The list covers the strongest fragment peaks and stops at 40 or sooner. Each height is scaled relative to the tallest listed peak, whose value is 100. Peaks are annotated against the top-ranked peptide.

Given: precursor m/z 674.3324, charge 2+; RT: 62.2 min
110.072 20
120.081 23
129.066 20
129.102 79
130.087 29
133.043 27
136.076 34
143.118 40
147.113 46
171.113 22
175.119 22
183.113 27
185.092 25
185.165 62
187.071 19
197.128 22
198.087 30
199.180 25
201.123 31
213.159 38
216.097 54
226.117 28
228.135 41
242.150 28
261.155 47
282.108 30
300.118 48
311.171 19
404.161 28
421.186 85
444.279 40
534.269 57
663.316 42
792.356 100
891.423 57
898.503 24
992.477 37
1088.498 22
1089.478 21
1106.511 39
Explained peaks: 147.113 (y1 +K), 261.155 (y2 +N), 421.186 (y3 +C(+57.02)), 534.269 (y4 +L), 663.316 (y5 +E), 792.356 (y6 +E), 891.423 (y7 +V), 992.477 (y8 +T), 1106.511 (y9 +N), 129.066 (b2 +AG), 242.150 (b3 +I), 129.102 (y1-H2O), 130.087 (y1-NH3), 404.161 (y3-NH3), 1088.498 (y9-H2O), 1089.478 (y9-NH3), 143.118 (int GI-CO), 171.113 (int GI), 183.113 (int TV-H2O), 198.087 (int NT-H2O), 201.123 (int TV), 216.097 (int NT), 228.135 (int IN), 133.043 (immonium C(cam))
Possible identities:
1. AGINTVEELC(+57.02)NK (0.99)
Formula: C55H94N16O21S | Calculated mass: 1346.6500 Da | Intensity explained: 68% | Backbone bonds with an ion: 10 of 11 | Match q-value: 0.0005 | Observed mass: 1346.650 Da | Order not shown by the fragments: A1-G2

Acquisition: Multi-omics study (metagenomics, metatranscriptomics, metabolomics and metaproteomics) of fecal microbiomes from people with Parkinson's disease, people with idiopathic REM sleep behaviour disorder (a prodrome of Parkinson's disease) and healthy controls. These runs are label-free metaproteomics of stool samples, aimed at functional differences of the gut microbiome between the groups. Conditions of this sample: organism: human gut metagenome; material: feces. The peptides come from proteins digested with trypsin. Tandem mass spectra were obtained on Q Exactive HF.